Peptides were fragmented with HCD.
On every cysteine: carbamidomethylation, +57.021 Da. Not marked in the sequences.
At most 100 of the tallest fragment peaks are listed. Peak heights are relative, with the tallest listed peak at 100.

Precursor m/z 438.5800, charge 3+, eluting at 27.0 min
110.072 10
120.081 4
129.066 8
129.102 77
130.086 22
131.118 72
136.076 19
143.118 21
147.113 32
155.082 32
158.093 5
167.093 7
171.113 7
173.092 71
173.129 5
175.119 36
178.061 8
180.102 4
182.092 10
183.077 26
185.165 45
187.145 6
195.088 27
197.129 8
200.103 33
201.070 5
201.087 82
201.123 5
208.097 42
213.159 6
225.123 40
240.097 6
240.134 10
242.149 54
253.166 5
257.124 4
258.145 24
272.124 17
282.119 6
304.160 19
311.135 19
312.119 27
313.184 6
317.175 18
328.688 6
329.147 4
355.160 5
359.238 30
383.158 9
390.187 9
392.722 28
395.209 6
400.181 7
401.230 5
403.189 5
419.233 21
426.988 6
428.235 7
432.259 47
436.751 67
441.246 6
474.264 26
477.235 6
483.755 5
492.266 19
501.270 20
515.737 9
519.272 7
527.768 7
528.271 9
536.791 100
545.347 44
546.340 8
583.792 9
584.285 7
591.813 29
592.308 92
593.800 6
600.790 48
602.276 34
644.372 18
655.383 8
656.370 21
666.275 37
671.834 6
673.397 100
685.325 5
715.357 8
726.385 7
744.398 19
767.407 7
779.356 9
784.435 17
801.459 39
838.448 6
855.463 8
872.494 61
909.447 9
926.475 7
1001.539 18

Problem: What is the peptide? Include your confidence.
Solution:
  LQAEAQQLRKE (prob. 90%)

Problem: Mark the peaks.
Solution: int. AE-CO (173.092), int. AE-H2O (183.077), int. QA (200.103), int. AE (201.087), b2-NH3+ (225.123), b2+ (242.149), int. QQ (257.124), y2-H2O+ (258.145), int. AEA (272.124), int. QAE-H2O (311.135), b3+ (313.184), y5-NH3++ (328.688), int. QAE (329.147), y6-NH3++ (392.722), int. QAEA (400.181), y6++ (401.230), y7-NH3++ (428.235), y3+ (432.259), y7++ (436.751), int. AQQL (441.246), y8-H2O++ (492.266), y8++ (501.270), y9-NH3++ (528.271), y9++ (536.791), y4+ (545.347), y10-H2O++ (591.813), y10-NH3++ (592.308), y5-H2O+ (655.383), y5-NH3+ (656.370), y5+ (673.397), y6-NH3+ (784.435), y6+ (801.459), y7-NH3+ (855.463), y7+ (872.494), y8+ (1001.539)

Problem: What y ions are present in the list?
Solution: y3, y4, y5, y6, y7, y8 and y9.